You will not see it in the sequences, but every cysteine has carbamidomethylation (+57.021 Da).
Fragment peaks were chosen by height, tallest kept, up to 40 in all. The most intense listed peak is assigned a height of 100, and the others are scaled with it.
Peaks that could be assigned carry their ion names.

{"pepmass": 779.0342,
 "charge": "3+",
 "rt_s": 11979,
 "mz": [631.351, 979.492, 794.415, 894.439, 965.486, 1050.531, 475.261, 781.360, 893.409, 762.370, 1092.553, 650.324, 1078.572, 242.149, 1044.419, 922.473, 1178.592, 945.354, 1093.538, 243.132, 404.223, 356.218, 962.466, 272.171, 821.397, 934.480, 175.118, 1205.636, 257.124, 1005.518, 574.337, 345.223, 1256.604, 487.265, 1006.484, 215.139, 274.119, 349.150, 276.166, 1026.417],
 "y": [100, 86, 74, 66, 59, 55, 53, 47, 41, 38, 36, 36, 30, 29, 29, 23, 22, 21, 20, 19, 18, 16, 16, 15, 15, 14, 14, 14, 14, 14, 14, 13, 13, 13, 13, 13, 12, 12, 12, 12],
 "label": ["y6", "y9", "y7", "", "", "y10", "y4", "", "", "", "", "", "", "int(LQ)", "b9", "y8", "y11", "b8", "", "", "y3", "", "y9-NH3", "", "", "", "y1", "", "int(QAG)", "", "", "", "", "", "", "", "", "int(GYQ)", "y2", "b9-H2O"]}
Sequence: MGYQCTFGVLQAGQYGVAQTR
How sure: high, 99%
Not ruled out: nothing close
PTMs: only the fixed ones
Chemical formula: C101H155N29O31S2
Monoisotopic mass: 2334.0885 Da
Matched intensity: 51%
Cleavages seen: 12 of 20
Stretches of unproven order: M1-G8, G16-V17

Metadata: The sample was sourced from Homo sapiens. Enzyme: trypsin. Fragmentation type: HCD.